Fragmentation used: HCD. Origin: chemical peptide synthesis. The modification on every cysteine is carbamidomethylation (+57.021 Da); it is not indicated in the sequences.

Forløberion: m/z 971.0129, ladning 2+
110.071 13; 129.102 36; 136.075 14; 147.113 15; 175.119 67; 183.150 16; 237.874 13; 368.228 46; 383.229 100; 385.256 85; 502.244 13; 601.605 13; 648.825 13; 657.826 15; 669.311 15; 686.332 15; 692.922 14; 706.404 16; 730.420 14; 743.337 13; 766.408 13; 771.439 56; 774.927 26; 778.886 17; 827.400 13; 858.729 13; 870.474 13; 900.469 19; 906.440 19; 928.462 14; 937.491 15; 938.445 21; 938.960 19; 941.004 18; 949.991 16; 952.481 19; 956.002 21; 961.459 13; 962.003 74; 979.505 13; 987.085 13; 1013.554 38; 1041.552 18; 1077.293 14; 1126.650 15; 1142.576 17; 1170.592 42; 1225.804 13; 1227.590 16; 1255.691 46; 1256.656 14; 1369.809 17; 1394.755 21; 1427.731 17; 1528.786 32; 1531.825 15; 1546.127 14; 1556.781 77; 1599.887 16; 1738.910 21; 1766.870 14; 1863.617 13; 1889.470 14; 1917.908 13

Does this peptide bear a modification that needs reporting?
None.

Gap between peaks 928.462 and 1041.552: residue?
Observed difference: 113.090. Matching residue: leucine or isoleucine (L/I). Residue mass: 113.084.

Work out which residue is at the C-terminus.
Arginine [R].

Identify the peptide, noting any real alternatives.
AASYHREILEGSLEPLR (99%)

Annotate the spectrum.
110.071 -> immonium H; 136.075 -> immonium Y; 175.119 -> y1; 368.228 -> y3-NH3; 385.256 -> y3; 648.825 -> b12-H2O 2+; 657.826 -> b12 2+; 669.311 -> b6-NH3; 686.332 -> b6; 706.404 -> y12 2+; 766.408 -> y13-NH3 2+; 771.439 -> y7; 774.927 -> y13 2+; 778.886 -> b14 2+; 900.469 -> y8; 928.462 -> b8; 962.003 -> prec-H2O 2+; 1013.554 -> y9; 1041.552 -> b9; 1126.650 -> y10; 1170.592 -> b10; 1255.691 -> y11; 1394.755 -> y12-NH3; 1427.731 -> b13; 1528.786 -> a14; 1531.825 -> y13-NH3; 1556.781 -> b14

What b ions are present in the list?
b6, b8, b9, b10, b12, b13 and b14.

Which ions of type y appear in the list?
y1, y3, y7, y8, y9, y10, y11, y12 and y13.

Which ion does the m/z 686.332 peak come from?
m/z 686.332 corresponds to b6, i.e. the first 6 residues (AASYHR), charge 1+.

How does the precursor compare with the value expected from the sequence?
We calculate m/z 971.0131, so the error is -0.2 ppm.